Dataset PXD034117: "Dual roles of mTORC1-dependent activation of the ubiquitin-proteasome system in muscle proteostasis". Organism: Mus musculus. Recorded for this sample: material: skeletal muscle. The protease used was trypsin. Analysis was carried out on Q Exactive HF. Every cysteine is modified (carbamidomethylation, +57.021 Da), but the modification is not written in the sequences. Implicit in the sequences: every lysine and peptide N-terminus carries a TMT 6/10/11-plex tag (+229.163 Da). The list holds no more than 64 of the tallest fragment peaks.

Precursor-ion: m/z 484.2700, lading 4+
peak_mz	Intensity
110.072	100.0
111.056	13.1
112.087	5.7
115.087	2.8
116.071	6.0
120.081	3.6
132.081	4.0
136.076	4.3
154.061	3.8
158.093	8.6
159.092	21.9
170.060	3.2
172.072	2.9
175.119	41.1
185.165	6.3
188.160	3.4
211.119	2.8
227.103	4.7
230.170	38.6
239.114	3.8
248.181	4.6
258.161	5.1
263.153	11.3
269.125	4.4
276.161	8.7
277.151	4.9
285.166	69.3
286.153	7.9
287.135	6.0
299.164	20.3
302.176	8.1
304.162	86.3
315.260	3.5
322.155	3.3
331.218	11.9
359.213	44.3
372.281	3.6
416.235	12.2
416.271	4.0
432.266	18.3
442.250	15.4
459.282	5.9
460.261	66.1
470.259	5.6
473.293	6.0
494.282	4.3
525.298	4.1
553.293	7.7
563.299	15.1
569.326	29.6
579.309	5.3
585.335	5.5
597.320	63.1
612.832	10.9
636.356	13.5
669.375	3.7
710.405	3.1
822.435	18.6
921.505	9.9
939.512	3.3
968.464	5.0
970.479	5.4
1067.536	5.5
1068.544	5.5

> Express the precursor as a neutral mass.
By the relation M = (m/z − 1.00728) × 4, M is 1933.051 Da.

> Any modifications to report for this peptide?
No.

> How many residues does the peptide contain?
A total of 11 residues.

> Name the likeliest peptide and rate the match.
ETHIVWYKDER (secure)

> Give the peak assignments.
Imm-H: 110.072
Imm-R-NH3: 112.087
Imm-Y: 136.076
y1-NH3+: 158.093
Imm-W: 159.092
y1+: 175.119
internal TH-CO: 211.119
cleaved tag: 230.170
internal TH: 239.114
y2-H2O+: 286.153
y2-NH3+: 287.135
b3++: 299.164
y2+: 304.162
a1+: 331.218
b1+: 359.213
a2+: 432.266
b2-H2O+: 442.250
b2+: 460.261
y5++: 470.259
internal KD: 473.293
y6++: 563.299
a3+: 569.326
b3-H2O+: 579.309
b3+: 597.320
y7++: 612.832
internal YKD: 636.356
y8++: 669.375
b4+: 710.405
internal WYKD: 822.435
y5-H2O+: 921.505
y5+: 939.512

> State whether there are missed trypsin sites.
It contains 1, located after K8.

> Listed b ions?
b1, b2, b3 and b4.

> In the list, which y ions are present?
y1, y2, y5, y6, y7 and y8.

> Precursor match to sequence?
Error +2.4 ppm vs. calculated m/z 484.2689.